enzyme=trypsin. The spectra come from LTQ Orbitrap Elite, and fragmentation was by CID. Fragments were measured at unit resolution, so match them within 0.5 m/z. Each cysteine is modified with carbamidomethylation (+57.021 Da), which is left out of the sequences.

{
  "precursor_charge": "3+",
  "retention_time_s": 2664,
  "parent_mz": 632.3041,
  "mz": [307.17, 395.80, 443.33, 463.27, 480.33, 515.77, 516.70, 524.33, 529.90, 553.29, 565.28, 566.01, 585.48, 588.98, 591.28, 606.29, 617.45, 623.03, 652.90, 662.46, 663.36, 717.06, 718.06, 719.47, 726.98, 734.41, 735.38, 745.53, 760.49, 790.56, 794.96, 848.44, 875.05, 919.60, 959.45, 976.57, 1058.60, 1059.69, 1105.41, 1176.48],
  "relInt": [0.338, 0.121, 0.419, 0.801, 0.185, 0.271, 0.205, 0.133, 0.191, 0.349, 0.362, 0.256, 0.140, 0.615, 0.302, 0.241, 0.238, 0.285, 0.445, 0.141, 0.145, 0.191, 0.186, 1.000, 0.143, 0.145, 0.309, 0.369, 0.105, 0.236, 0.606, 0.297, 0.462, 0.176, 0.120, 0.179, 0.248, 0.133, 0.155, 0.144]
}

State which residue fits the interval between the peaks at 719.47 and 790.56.
A residue mass of 71.04, that of alanine (A), matches the observed gap of 71.09.

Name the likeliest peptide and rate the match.
  TQNVYELQEAGAQGVCK, 0.99

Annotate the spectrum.
307.17 is y(2) | 395.80 is y(8)^2 | 443.33 is b(4) | 463.27 is y(4) | 524.33 is y(10)^2 | 553.29 is b(9)^2 | 588.98 is b(10)^2 | 591.28 is y(5) | 606.29 is b(5) | 617.45 is b(11)^2 | 652.90 is b(12)^2 | 662.46 is y(6) | 717.06 is b(13)^2 | 719.47 is y(7) | 726.98 is y(13)^2 | 735.38 is b(6) | 745.53 is b(14)^2 | 790.56 is y(8) | 794.96 is b(15)^2 | 848.44 is b(7) | 875.05 is b(16)^2 | 919.60 is y(9) | 959.45 is b(8)-NH3 | 976.57 is b(8) | 1105.41 is b(9) | 1176.48 is b(10)

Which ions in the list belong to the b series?
b4, b5, b6, b7, b8, b9, b10, b11, b12, b13, b14, b15 and b16.

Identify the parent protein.
Vitellogenin (vtg1, Q92093), residues 147 to 163 (other genes whose proteins hold it: 42).

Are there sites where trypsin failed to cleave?
No missed sites.

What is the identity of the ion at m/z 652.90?
m/z: 652.90 | Ion: b(12)^2 | Description: the first 12 residues (TQNVYELQEAGA), charge 2+